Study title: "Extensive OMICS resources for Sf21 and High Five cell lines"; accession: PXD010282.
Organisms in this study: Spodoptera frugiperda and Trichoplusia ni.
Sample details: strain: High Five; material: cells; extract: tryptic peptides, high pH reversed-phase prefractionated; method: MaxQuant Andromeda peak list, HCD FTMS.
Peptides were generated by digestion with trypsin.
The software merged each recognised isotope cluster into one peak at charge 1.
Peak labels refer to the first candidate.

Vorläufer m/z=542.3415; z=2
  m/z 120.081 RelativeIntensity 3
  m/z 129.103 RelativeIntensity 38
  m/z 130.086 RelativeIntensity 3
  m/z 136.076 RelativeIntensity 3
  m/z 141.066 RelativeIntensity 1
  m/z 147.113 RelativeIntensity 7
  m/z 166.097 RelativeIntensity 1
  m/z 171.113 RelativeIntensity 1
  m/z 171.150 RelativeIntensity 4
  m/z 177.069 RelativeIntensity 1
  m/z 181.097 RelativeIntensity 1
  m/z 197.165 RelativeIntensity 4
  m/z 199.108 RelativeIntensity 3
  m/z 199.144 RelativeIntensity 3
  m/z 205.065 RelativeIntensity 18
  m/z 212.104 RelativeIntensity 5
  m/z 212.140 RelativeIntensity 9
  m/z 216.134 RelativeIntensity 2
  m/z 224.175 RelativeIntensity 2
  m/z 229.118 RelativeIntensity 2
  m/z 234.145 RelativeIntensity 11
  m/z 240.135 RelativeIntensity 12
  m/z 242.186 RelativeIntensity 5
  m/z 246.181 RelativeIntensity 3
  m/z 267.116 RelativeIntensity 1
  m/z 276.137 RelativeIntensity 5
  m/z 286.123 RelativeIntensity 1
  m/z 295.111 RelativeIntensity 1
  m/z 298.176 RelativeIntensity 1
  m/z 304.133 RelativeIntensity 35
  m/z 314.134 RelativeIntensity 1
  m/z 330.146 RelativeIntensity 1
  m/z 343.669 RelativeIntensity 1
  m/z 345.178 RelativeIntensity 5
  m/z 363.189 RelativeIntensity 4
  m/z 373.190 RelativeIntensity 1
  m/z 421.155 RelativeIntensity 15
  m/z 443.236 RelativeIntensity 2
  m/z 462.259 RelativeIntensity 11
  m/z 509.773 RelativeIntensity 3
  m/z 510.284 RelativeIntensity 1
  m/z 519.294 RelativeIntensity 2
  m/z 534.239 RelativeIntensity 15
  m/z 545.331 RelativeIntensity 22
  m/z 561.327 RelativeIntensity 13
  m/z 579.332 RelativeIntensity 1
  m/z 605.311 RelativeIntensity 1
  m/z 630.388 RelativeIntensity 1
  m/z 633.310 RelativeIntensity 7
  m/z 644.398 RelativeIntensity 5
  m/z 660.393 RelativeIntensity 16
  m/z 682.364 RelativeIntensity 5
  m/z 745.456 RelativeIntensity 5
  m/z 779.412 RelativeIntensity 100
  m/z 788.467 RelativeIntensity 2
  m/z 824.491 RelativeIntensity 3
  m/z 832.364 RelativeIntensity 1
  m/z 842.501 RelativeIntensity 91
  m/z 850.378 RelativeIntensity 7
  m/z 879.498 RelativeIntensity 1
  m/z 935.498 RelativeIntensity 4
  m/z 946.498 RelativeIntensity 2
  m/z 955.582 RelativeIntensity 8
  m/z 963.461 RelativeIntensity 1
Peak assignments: [(129.103, "y1-H2O"), (130.086, "y1-NH3"), (147.113, "y1"), (216.134, "y2-H2O"), (224.175, "b2-H2O"), (234.145, "y2"), (242.186, "b2"), (298.176, "PTV internal"), (545.331, "y5"), (644.398, "y6"), (824.491, "y8-H2O"), (842.501, "y8"), (955.582, "y9")]
Candidates, best first:
#1 KLPTVPTLSK | 99%
PTMs: none
Formula: C50H90N12O14
Intensity explained: 36%
Bonds covered: 6 of 9
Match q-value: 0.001
Taxon: Trichoplusia ni